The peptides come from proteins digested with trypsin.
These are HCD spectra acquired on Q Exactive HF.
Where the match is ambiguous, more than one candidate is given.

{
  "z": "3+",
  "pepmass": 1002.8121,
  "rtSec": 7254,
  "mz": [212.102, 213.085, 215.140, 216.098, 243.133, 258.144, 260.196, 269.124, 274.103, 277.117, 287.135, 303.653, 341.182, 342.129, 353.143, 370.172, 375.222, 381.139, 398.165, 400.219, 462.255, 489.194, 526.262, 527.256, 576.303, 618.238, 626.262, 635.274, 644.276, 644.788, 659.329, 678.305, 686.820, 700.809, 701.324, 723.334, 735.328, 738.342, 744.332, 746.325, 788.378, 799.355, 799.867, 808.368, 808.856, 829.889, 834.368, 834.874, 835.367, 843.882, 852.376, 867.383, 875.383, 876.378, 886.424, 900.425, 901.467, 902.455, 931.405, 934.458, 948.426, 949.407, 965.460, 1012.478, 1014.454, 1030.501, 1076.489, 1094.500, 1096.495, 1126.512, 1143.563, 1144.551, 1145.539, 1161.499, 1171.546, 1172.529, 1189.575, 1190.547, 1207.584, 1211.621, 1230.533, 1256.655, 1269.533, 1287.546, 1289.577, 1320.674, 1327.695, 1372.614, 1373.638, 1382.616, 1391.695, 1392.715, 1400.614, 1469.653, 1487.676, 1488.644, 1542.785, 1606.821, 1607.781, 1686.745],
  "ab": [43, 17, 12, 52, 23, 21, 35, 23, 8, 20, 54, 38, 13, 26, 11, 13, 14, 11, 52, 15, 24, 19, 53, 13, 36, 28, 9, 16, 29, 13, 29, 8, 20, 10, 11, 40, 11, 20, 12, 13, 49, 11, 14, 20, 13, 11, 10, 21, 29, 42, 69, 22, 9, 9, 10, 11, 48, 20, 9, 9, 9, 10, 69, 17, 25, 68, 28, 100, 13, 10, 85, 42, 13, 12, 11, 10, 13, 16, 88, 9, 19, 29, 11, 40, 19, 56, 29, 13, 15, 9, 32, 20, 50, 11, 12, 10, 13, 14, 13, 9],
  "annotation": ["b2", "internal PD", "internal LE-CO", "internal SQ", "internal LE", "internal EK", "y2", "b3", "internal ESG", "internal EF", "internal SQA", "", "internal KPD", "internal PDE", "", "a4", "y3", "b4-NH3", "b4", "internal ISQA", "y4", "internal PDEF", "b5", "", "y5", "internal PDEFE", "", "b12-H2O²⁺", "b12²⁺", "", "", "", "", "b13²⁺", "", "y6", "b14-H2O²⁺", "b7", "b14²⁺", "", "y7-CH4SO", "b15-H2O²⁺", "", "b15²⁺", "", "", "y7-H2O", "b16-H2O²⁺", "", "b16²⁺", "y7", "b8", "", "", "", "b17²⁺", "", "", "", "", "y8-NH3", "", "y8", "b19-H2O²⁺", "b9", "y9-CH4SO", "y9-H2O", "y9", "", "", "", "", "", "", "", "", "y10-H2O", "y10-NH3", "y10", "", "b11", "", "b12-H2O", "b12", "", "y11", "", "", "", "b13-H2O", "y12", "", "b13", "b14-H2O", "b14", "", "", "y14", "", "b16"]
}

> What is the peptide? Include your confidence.
PNGEKPDEFESGISQALLELEM[Oxidation]NSDLK
Certainty: near certain, 99%

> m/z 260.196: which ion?
You are looking at y2 at m/z 260.196, which corresponds to the last 2 residues (LK), charge 1+.

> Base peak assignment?
m/z 1094.500, ion y9, the last 9 residues (ELEMNSDLK), charge 1+.

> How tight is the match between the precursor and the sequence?
Compared with the calculated m/z (1002.8131), the error amounts to -1.0 ppm.